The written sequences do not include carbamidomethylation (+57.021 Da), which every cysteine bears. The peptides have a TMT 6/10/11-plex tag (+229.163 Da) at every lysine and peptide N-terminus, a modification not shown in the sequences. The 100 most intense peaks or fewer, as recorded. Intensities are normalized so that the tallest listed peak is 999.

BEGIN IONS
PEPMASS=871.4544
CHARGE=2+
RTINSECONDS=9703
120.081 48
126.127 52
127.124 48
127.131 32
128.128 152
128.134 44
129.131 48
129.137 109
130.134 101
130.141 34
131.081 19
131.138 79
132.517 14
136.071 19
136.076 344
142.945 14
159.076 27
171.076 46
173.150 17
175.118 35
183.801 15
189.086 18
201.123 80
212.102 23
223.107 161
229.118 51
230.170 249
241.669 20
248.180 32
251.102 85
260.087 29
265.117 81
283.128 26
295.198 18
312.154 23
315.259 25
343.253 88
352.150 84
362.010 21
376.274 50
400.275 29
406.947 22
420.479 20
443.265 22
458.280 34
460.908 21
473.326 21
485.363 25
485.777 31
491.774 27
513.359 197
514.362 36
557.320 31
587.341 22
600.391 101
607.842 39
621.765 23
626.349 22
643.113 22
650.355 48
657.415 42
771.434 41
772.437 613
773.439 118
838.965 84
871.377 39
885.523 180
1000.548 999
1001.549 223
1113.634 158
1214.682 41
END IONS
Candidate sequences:
1. LGISGDIDLTSASYT	99%
Modified residues: only the fixed ones
Intensity explained: 84%
Cleavages seen: 11 of 14
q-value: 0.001
Protein: Galectin-3 (LGALS3, P17931)
Location: 234-248
Neutral mass: 1740.894 Da
Cleavage: one end was not made by the enzyme
Fragment assignments:
m/z 1000.548: b8
m/z 772.437: b6
m/z 136.076: Y immonium
m/z 230.170: whole tag
m/z 1001.549: b8 isotope
m/z 513.359: b3
m/z 885.523: b7
m/z 223.107: int SY-CO
m/z 1113.634: b9
m/z 128.128: reporter ion
m/z 773.439: b6 isotope
m/z 129.137: reporter ion
m/z 130.134: reporter ion
m/z 600.391: b4
m/z 343.253: b1
m/z 251.102: int SY
m/z 352.150: y3-H2O
m/z 265.117: y2-H2O
m/z 201.123: int IS
m/z 131.138: reporter ion
m/z 126.127: reporter ion
m/z 229.118: int DI
m/z 127.124: reporter ion
m/z 129.131: reporter ion
m/z 171.076: int TS-H2O
m/z 128.134: reporter ion
m/z 657.415: b5
m/z 1214.682: b10
m/z 514.362: b3 isotope
m/z 130.141: reporter ion
m/z 127.131: reporter ion
m/z 260.087: int SGD
m/z 400.275: b2
m/z 159.076: int SA
m/z 283.128: y2
m/z 315.259: a1
m/z 485.363: a3
m/z 131.081: int SA-CO
m/z 189.086: int TS

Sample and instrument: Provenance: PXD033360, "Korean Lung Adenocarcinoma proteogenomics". Organism of origin: Homo sapiens. Digest: trypsin. Instrument and fragmentation method: Q Exactive, HCD.